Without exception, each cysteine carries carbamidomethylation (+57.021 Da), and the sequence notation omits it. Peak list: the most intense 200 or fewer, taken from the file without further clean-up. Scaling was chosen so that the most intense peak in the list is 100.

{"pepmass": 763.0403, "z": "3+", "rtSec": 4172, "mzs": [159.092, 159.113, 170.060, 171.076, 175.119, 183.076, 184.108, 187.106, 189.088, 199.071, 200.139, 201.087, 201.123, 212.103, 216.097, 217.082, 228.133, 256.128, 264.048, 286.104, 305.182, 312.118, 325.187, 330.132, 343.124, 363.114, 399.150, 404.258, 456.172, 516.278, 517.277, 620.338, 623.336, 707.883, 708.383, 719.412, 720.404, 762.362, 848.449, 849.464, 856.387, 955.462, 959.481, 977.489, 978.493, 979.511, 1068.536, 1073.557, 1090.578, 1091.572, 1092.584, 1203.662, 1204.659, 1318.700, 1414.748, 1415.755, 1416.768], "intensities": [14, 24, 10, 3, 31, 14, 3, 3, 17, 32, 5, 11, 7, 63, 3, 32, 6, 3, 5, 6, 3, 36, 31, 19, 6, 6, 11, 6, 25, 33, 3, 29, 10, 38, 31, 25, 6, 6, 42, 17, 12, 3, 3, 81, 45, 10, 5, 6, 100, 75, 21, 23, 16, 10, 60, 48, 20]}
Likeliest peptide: [+42.0106]-ASESGLNGDPNILEEVSETKR
Match confidence: 99%
Modified residues: acetylation on the N-terminus; Theoretical neutral mass: 2286.0975 Da; Precursor error: +0.7 ppm; Explained intensity: 89%; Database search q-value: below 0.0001; Order not shown by the fragments: A1-S2, S4-D9, P10-N11, S17-E18, T19-K20
Assignments: int VS-28 = 159.113 | y1 = 175.119 | b2-18 = 183.076 | int PN-28 = 184.108 | int VS = 187.106 | int SE-28 = 189.088 | int SE-18 = 199.071 | int LN-28 = 200.139 | b2 = 201.087 | int PN = 212.103 | int SE = 217.082 | int LN = 228.133 | b3-18 = 312.118 | int PNI = 325.187 | b3 = 330.132 | b4-18 = 399.150 | y3 = 404.258 | b5-18 = 456.172 | y4-17 = 516.278 | y4-17 isotope = 517.277 | y5 = 620.338 | y12^2+ = 707.883 | y12^2+ isotope = 708.383 | y6 = 719.412 | y7 = 848.449 | y8-18 = 959.481 | y8 = 977.489 | y8 isotope = 978.493 | y18^2+ = 979.511 | y9-17 = 1073.557 | y9 = 1090.578 | y9 isotope = 1091.572 | y9 2nd isotope = 1092.584 | y10 = 1203.662 | y10 isotope = 1204.659 | y12 = 1414.748 | y12 isotope = 1415.755 | y12 2nd isotope = 1416.768

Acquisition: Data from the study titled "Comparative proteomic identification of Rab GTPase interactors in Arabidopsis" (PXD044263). Source species: Arabidopsis thaliana. Sample conditions: strain: Col-0; material: roots; treatment: naphthyl acetic acid; dose: 5 µM; time: 3 days after treatment (17 days growth); medium: 0.3x Murashige and Skoog, 1% sucrose, liquid; extract: anti-GFP co-immunoprecipitation of crosslinked microsomes. The peptides come from proteins digested with trypsin. MS used: Q Exactive.